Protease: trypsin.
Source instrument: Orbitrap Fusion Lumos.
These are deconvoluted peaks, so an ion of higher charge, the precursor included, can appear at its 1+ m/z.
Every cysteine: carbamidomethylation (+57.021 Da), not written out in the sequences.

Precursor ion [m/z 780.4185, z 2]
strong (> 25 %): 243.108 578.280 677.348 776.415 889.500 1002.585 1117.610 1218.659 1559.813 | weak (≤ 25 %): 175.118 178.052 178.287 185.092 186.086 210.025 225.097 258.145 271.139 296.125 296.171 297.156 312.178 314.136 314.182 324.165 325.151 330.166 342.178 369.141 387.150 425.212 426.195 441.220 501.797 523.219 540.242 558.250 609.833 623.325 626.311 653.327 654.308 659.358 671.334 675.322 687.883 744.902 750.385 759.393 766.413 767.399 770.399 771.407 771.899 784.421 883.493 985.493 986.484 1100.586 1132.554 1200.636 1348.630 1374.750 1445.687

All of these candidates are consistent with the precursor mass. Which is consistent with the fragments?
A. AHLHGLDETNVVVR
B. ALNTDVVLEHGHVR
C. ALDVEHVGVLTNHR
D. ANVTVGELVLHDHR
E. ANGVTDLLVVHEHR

Candidate E.

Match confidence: 99%
Marked peaks:
y1 175.118
b2 186.086
b3-H2O 225.097
b3 243.108
internal GVT 258.145
internal NGV 271.139
y2 312.178
a4 314.182
b4-H2O 324.165
b4-NH3 325.151
internal TDL 330.166
b4 342.178
b5-H2O 425.212
b5-NH3 426.195
y3 441.220
y8^2 501.797
b6-H2O 540.242
b6 558.250
y4 578.280
y10^2 609.833
b7-H2O 653.327
b7-NH3 654.308
y11^2 659.358
b7 671.334
y5 677.348
y12^2 687.883
y13^2 744.902
y6-NH3 759.393
b8-H2O 766.413
b8-NH3 767.399
p-H2O^2 771.407
p-NH3^2 771.899
y6 776.415
b8 784.421
b9 883.493
y7 889.500
y8 1002.585
y9-NH3 1100.586
y9 1117.610
y10-H2O 1200.636
y10 1218.659
y12 1374.750